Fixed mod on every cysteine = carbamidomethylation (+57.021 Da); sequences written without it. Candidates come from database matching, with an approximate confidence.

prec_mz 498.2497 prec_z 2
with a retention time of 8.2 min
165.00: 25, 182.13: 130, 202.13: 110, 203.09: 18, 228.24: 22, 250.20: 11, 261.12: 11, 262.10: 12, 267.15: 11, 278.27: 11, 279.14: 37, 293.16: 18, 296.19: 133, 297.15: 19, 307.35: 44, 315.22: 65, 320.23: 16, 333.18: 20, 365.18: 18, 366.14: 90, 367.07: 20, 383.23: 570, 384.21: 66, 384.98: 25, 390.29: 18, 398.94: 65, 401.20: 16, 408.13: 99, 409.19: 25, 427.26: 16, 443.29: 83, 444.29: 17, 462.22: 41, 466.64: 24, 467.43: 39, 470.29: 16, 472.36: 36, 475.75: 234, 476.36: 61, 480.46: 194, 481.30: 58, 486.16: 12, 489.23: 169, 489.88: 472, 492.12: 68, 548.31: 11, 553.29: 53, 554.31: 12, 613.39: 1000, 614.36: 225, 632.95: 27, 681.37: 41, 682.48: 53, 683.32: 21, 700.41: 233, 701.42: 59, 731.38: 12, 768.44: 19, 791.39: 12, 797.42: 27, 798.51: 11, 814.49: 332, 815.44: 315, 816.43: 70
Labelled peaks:
* 182.13 = y(1)
* 296.19 = y(2)
* 383.23 = y(3)
* 553.29 = y(5)
* 681.37 = y(6)
* 228.24 = b(2)
* 315.22 = b(3)
* 443.29 = b(4)
* 613.39 = b(6)
* 700.41 = b(7)
* 814.49 = b(8)
* 279.14 = y(2)-NH3
* 366.14 = y(3)-NH3
* 682.48 = b(7)-H2O
* 797.42 = b(8)-NH3
* 472.36 = a(5)
* 489.23 = p-H2O(2+)
* 367.07 = y(3)-NH3 M+1
* 384.21 = y(3) M+1
* 444.29 = b(4) M+1
* 554.31 = y(5) M+1
* 614.36 = b(6) M+1
* 701.42 = b(7) M+1
* 798.51 = b(8)-NH3 M+1
Candidate sequences: {"RASQGISNY": "secure"}
Elemental formula: C41H66N14O15
Precursor error: +1.6 ppm
Explained intensity: 60%
Bond coverage: 6 of 8
Observed mass: 994.485 Da
Peptide ends: one end was not made by the enzyme

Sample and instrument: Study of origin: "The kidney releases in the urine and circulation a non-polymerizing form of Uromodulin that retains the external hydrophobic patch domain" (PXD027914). Source organism: Homo sapiens. Conditions of this sample: method: Orbitrap Fusion Lumos, chymotrypsin digest, CID. Peptides were generated by digestion with chymotrypsin. MS2 fragmentation method: CID. Low-resolution MS/MS; allow 0.5 m/z on fragment masses.